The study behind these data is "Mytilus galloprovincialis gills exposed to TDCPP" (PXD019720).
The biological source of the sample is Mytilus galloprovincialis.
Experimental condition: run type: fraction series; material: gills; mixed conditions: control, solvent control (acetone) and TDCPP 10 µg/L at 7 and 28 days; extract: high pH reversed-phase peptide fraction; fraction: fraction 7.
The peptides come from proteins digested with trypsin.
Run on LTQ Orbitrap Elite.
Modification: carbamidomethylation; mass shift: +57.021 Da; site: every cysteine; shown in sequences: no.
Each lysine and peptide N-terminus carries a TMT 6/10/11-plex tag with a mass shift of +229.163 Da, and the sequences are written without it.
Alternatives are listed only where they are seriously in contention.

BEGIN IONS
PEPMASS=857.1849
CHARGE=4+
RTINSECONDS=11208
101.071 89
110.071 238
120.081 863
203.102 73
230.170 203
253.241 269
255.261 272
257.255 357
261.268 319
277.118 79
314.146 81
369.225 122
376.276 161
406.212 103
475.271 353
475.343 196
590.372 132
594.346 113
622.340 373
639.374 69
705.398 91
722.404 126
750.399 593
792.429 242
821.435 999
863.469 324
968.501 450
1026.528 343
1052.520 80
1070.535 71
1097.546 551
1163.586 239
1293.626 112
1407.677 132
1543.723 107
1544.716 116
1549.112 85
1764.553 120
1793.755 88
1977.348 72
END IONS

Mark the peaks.
Q immonium (101.071); H immonium (110.071); F immonium (120.081); whole tag (230.170); internal FE (277.118); internal GQQ (314.146); y1 (376.276); b3 (475.271); y2 (475.343); y3 (590.372); a4 (594.346); b4 (622.340); y4 (705.398); a5 (722.404); b5 (750.399); y5 (792.429); b6 (821.435); y6 (863.469); b7 (968.501); y7 (1026.528); b8 (1097.546); y8 (1163.586); y11 (1543.723); y11 M+1 (1544.716)

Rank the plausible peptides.
SGTFQAFEVFGQQLLHNEHYASDDVK - 99%